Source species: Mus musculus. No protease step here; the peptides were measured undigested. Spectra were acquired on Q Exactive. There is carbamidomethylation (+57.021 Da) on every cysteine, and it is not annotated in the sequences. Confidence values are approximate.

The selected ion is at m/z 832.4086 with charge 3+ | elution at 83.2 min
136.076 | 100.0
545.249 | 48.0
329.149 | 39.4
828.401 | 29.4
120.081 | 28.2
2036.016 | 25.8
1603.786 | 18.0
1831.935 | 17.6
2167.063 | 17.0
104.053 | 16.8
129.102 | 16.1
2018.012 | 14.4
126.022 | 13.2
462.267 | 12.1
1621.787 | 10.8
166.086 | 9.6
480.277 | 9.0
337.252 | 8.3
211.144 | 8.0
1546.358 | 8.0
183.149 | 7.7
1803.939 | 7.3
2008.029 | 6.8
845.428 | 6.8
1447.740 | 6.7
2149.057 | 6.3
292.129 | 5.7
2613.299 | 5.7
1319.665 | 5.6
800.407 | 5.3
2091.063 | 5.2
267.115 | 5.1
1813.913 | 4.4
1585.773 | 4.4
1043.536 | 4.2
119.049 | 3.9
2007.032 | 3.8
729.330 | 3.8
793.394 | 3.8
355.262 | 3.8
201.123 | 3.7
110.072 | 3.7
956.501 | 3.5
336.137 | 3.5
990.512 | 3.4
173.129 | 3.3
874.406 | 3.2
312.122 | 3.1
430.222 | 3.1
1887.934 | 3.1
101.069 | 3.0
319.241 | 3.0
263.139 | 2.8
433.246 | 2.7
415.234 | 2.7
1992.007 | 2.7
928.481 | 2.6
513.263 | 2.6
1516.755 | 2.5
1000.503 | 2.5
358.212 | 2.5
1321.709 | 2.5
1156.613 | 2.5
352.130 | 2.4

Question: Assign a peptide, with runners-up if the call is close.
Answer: RLCDPSVKSIYQSSPLFGMYF
Conf.: almost certain, 99%

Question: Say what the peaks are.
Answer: 104.053: imm M | 120.081: imm F | 136.076: imm Y | 166.086: y1 | 173.129: int SI-CO | 183.149: int PL-CO | 201.123: int SI | 211.144: int PL | 292.129: int YQ | 329.149: y2 | 336.137: int FGM | 352.130: int GMY | 358.212: int PLF | 415.234: int PLFG | 430.222: b3 | 513.263: b9-H2O²⁺ | 545.249: b4 | 729.330: b6 | 800.407: a7 | 828.401: b7 | 874.406: y7 | 956.501: b8 | 1043.536: b9 | 1156.613: b10 | 1319.665: b11 | 1447.740: b12 | 1516.755: b13-H2O | 1603.786: b14-H2O | 1621.787: b14 | 1803.939: a16 | 1813.913: b16-H2O | 1831.935: b16 | 2008.029: a18 | 2018.012: b18-H2O | 2036.016: b18 | 2149.057: b19-H2O | 2167.063: b19

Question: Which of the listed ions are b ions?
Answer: b3, b4, b6, b7, b8, b9, b10, b11, b12, b14, b16, b18 and b19.

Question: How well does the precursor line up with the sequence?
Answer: That is an error of +0.6 ppm, since the calculated m/z is 832.4081.

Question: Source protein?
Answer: Mitochondrial amidoxime reducing component 2 (Mtarc2, Q922Q1), residues 299 to 319.

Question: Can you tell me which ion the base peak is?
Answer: That's imm Y at m/z 136.076, in other words the immonium ion of tyrosine.